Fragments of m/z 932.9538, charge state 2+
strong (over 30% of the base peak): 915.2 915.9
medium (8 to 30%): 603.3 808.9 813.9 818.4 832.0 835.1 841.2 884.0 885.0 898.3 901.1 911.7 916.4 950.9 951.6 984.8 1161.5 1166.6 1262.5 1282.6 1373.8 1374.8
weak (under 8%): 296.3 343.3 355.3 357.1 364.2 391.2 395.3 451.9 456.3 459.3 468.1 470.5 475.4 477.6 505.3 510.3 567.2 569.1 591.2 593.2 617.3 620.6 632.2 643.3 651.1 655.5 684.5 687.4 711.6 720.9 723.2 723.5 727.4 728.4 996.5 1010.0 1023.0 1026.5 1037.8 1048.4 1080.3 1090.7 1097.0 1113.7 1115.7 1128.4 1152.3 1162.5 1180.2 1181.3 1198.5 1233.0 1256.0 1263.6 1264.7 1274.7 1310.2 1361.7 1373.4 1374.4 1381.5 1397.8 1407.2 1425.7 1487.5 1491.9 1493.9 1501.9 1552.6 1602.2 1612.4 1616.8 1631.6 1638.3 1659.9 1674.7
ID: DIQFVEDNSLLVQDVM
How sure: high, 85%
Chemical formula: C81H129N19O29S
Calculated mass: 1863.8924 Da
Error: +0.3 ppm
Explained intensity: 12%
Bond coverage: 8 of 15
Residues whose order the peaks leave open: D1-F4, E6-S9, V15-M16
Fragment annotation:
364.2: y(3)
591.2: y(5)
603.3: b(5)
687.4: y(6)-17
1048.4: b(9)
1115.7: y(10)-18
1161.5: b(10)
1162.5: b(10)+i
1262.5: y(11)
1263.6: y(11)+i
1274.7: b(11)
1361.7: y(12)
1373.8: b(12)
1501.9: b(13)
1616.8: b(14)

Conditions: Species of origin: Saccharomyces cerevisiae. Recorded for this sample: material: Rad3-protein A immunoprecipitate (TFIIH) from whole-cell extract; medium: CSM minus leucine; extract: IgG pull-down, TEV elution, trypsin digest. Enzymatic digestion was performed using trypsin. Data were collected on Orbitrap Eclipse. Fragment masses are of low resolution, good to about 0.5 m/z.